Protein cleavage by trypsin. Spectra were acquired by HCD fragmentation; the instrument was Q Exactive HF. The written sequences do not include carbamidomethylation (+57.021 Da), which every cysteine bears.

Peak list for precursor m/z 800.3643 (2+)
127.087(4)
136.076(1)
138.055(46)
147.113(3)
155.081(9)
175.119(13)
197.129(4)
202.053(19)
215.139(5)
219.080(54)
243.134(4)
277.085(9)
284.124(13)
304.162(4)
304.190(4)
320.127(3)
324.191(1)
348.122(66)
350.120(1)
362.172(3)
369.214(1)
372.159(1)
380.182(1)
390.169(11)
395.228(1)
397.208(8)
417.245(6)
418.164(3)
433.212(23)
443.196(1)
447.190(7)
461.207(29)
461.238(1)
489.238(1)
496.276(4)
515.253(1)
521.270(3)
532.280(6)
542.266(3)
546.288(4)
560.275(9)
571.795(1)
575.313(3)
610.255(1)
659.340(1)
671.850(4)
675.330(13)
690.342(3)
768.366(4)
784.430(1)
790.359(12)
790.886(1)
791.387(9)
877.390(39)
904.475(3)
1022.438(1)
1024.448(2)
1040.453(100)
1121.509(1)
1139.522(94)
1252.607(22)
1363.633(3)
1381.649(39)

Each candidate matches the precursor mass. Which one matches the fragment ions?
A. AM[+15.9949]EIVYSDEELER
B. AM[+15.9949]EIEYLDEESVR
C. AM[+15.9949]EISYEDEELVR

Result: A, AM[+15.9949]EIVYSDEELER. Matched fragment ions of the b and y series: 15 for A, 7 for B and 7 for C.

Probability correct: 99%
Peak labels: 175.119 (y1+), 304.162 (y2+), 417.245 (y3+), 546.288 (y4+), 675.330 (y5+), 790.359 (y6+), 877.390 (y7+), 1040.453 (y8+), 1139.522 (y9+), 1252.607 (y10+), 1381.649 (y11+), 219.080 (b2+), 348.122 (b3+), 461.207 (b4+), 560.275 (b5+), 1022.438 (y8-H2O+), 1121.509 (y9-H2O+), 1363.633 (y11-H2O+), 155.081 (b2-CH4SO+), 284.124 (b3-CH4SO+), 397.208 (b4-CH4SO+), 443.196 (b4-H2O+), 496.276 (b5-CH4SO+), 542.266 (b5-H2O+), 659.340 (b6-CH4SO+), 320.127 (a3+), 433.212 (a4+), 532.280 (a5+), 768.366 (precursor-CH4SO++), 215.139 (EI-CO internal), 243.134 (EI internal), 277.085 (M[+15.9949]E internal), 372.159 (M[+15.9949]EI-H2O internal), 390.169 (M[+15.9949]EI internal), 489.238 (M[+15.9949]EIV internal), 136.076 (immonium Y)